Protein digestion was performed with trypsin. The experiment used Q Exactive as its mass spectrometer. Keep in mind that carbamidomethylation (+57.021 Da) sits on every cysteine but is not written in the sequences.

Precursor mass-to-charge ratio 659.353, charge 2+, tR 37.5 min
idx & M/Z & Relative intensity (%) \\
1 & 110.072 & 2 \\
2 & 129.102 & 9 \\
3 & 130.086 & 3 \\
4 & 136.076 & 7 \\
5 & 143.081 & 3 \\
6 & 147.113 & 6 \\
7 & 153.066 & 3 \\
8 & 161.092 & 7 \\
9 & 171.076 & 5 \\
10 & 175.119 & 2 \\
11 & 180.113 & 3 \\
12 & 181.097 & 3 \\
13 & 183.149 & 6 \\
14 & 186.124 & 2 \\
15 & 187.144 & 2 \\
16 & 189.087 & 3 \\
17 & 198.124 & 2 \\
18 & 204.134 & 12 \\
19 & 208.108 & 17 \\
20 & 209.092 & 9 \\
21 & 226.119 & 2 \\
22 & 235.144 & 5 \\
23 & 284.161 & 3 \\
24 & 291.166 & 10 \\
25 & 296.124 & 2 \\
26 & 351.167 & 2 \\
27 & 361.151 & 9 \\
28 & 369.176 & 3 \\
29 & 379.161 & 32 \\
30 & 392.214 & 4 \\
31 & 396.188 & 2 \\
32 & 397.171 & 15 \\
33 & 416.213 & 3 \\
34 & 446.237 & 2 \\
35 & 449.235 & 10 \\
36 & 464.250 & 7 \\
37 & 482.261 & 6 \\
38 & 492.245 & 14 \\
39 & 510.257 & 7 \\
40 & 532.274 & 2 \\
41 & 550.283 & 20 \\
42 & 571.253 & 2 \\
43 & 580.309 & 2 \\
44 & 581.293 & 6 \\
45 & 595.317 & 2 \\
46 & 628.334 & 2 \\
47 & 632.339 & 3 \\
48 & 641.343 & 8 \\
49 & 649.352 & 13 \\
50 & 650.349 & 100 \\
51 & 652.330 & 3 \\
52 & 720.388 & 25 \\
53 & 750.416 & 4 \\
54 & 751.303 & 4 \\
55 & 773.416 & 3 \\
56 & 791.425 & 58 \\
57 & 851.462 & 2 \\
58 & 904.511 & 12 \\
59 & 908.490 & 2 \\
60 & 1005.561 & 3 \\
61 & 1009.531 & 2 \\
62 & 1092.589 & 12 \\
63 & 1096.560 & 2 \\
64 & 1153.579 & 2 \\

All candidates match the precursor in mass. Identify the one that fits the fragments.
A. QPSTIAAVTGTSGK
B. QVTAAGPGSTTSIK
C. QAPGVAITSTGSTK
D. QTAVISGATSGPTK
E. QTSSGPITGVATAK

Best fit: A
Matched b and y ions stand at 13 for A, 2 for B, 3 for C, 2 for D and 2 for E.

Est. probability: 0.99
Peaks accounted for: y1-18 129.102, y1-17 130.086, internal AA 143.081, y1 147.113, internal ST-28 161.092, internal ST-18 171.076, y2-18 186.124, internal ST 189.087, a2 198.124, y2 204.134, b2-18 208.108, b2-17 209.092, b2 226.119, y3 291.166, b3-17 296.124, y4 392.214, b4-18 396.188, b4-17 397.171, y5 449.235, b5-17 510.257, y6-18 532.274, y6 550.283, b6-18 580.309, b6-17 581.293, y7 649.352, precursor-18^2 650.349, b7-17 652.330, y8 720.388, b8-18 750.416, y9-18 773.416, y9 791.425, b9-18 851.462, y10 904.511, b10-18 908.490, y11 1005.561, b11-18 1009.531, y12 1092.589, b12-18 1096.560, b13-18 1153.579